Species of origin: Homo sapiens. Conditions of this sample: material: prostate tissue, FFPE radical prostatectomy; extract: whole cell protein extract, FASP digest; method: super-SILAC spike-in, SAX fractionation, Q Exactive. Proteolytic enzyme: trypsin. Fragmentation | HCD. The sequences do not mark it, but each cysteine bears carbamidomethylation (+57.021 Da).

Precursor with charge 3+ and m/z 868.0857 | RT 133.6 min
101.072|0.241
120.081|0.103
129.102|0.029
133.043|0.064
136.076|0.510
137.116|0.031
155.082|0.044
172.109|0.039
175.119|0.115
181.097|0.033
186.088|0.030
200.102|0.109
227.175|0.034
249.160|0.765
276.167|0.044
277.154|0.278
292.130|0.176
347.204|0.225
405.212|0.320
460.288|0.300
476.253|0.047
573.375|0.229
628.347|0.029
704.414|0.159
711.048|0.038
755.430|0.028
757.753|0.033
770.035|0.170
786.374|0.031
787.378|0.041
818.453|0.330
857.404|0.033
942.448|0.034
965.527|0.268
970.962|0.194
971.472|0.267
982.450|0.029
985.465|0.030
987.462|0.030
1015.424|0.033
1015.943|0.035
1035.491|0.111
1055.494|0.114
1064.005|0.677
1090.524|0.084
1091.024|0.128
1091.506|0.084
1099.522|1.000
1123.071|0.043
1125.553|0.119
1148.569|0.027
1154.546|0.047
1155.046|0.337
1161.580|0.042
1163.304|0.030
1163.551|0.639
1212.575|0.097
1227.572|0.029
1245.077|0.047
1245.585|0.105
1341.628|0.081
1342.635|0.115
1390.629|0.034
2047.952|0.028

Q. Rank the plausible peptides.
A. LYQAGEGRLGTDESCFNMILATR
Estimated confidence: secure
Runners-up: none in contention

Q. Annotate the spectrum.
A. [(175.119, "y1"), (276.167, "y2"), (347.204, "y3"), (460.288, "y4"), (573.375, "y5"), (704.414, "y6"), (818.453, "y7"), (965.527, "y8"), (1125.553, "y9"), (1212.575, "y10"), (1341.628, "y11"), (942.448, "y16++"), (970.962, "y17++"), (1035.491, "y18++"), (1064.005, "y19++"), (1099.522, "y20++"), (1163.551, "y21++"), (1245.077, "y22++"), (277.154, "b2"), (405.212, "b3"), (476.253, "b4"), (1015.424, "b18++"), (1055.494, "y19-NH3++"), (1090.524, "y20-H2O++"), (1091.024, "y20-NH3++"), (1154.546, "y21-H2O++"), (1155.046, "b21-H2O++"), (249.160, "a2"), (172.109, "int(QA-CO)"), (200.102, "int(QA)"), (227.175, "int(IL)"), (292.130, "int(YQ)"), (101.072, "imm(Q)"), (120.081, "imm(F)"), (133.043, "imm(C(cam))"), (136.076, "imm(Y)"), (971.472, "y17++ iso1"), (1245.585, "y22++ iso1"), (1342.635, "y11 iso1")]